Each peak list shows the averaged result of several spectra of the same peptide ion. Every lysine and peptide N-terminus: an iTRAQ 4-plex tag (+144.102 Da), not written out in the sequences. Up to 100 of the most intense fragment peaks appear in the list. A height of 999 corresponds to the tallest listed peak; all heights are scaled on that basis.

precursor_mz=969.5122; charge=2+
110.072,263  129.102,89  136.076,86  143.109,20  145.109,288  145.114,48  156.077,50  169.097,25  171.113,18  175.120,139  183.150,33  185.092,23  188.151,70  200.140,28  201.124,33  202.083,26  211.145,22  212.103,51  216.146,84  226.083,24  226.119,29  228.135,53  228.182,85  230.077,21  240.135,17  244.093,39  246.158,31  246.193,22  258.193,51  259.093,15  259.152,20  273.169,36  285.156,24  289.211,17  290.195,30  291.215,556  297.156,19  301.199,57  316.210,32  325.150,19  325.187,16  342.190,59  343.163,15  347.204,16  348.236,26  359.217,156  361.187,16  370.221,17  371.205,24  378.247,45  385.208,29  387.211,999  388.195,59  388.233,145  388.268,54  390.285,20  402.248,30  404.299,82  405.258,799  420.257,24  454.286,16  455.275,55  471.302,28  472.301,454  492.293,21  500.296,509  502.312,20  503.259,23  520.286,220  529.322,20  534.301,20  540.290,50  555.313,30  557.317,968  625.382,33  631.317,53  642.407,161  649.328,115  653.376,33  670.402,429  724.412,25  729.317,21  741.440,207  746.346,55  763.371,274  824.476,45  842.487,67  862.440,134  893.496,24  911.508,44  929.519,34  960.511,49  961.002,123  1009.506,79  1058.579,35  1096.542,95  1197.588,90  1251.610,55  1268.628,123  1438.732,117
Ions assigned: y1 +K (291.215); y2 +N (405.258); y3 +D (520.286); y4 +E (649.328); y5 +N (763.371); y6 +V (862.440); y7 +F (1009.506); y8 +S (1096.542); y9 +T (1197.588); y10 +A (1268.628); y12 +GI (1438.732); b1 +A (216.146); b2 +G (273.169); b3 +N (387.211); b4 +I (500.296); b5 +G (557.317); b6 +I (670.402); b7 +A (741.440); b8 +T (842.487); b9 +S (929.519); y2-NH3 (388.233); y3-NH3 (503.259); y4-H2O (631.317); y5-NH3 (746.346); y10-NH3 (1251.610); b5-NH3 (540.290); b6-NH3 (653.376); b7-NH3 (724.412); b8-H2O (824.476); b9-H2O (911.508); b10-H2O (1058.579); a1 (188.151); a3 (359.217); a4 (472.301); a5 (529.322); a6 (642.407); parent-H2O 2+ (960.511); parent-NH3 2+ (961.002); IG internal (171.113); NI-CO internal (200.140); DN-CO internal (202.083); NE-H2O internal (226.083); NI internal (228.135); DN internal (230.077); NE internal (244.093); GNI internal (285.156); VNE-H2O internal (325.150); VNE internal (343.163); FVN internal (361.187); intact tag (145.109)
Top hit: AGNIGIATSFVNEDNK [confident]
Modifications: only the fixed ones
Molecular formula: C78[13C]6H136N22[15N]2O28
Explained intensity: 80%
Backbone bonds with an ion: 15 of 15

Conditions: Sample organism: Plasmodium falciparum. Frag. method: HCD.